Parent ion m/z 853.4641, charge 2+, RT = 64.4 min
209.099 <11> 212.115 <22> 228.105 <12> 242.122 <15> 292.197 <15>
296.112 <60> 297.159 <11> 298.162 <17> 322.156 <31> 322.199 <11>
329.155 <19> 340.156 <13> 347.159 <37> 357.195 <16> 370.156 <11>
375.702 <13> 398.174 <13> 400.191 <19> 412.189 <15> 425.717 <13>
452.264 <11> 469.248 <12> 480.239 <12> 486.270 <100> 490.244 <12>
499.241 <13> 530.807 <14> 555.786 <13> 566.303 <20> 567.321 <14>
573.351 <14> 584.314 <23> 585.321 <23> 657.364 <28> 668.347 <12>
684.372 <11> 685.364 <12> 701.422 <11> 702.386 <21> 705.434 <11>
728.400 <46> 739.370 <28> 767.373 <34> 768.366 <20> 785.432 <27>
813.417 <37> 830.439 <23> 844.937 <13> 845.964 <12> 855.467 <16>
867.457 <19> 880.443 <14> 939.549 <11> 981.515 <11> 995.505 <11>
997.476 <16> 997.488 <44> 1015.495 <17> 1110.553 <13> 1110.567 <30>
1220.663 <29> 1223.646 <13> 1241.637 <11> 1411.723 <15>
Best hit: DSGKELHINLIPNKQ [60%]
Observed mass: 1704.914 Da
Marked peaks:
mz,ion
469.25,y4-NH3
486.27,y4
739.37,a7
767.37,b7
844.94,precursor-NH3(2+)
880.44,b8
939.55,y8
1220.66,b11

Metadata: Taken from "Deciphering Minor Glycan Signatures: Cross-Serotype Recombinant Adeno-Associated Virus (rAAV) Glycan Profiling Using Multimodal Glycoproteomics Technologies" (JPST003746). Conditions of this sample: organism: adeno-associated virus (recombinant vector); strain: AAV serotype 5; material: purified recombinant AAV vector preparation. Enzyme used for proteolysis: Asp-N. Analysis was carried out on timsTOF fleX MALDI-2.